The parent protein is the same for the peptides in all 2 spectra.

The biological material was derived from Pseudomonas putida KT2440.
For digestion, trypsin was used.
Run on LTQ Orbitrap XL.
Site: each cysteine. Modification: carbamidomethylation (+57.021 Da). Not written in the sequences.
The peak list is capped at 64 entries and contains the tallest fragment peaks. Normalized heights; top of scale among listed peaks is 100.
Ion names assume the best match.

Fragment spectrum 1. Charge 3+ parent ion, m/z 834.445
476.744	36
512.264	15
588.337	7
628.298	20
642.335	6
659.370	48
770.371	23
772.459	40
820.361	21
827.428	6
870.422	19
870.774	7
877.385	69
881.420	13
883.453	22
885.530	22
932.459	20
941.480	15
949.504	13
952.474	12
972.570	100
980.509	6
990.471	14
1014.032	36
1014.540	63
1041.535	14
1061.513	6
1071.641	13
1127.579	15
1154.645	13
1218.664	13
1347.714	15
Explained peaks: {"476.744": "b11-H2O^2", "512.264": "b12-H2O^2", "588.337": "y5", "628.298": "b7", "642.335": "b14^2", "659.370": "y6", "770.371": "b9", "772.459": "y7", "883.453": "b10", "885.530": "y8", "952.474": "b11-H2O", "972.570": "y9", "1041.535": "b12", "1071.641": "y10", "1218.664": "y11", "1347.714": "y12"}
Rank 1: AGNKGAEAALSALEM[Oxidation]VSLLAQLEAK - 99%

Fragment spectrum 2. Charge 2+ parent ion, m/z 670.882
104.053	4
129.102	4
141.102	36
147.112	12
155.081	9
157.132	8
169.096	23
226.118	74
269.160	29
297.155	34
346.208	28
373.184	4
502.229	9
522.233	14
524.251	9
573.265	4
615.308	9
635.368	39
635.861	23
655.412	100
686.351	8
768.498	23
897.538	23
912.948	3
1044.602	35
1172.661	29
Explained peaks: {"129.102": "y1-H2O", "141.102": "a2", "147.112": "y1", "155.081": "int(PG)", "169.096": "b2", "226.118": "b3", "269.160": "a4", "297.155": "b4", "346.208": "y3", "373.184": "int(PGAF)", "502.229": "int(PGAFE)", "573.265": "b6", "615.308": "int(PGAFEI)", "635.368": "y12^2", "655.412": "y6", "686.351": "b7", "768.498": "y7", "897.538": "y8", "1044.602": "y9", "1172.661": "y11"}
Rank 1: APGAFEIPLVAQK - 99%

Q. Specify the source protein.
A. 6,7-dimethyl-8-ribityllumazine synthase (ribH, Q88QH6).

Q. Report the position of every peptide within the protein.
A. APGAFEIPLVAQK (55-67), AGNKGAEAALSALEMVSLLAQLEAK (134-158).

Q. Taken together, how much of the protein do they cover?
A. 38/158 residues (24%).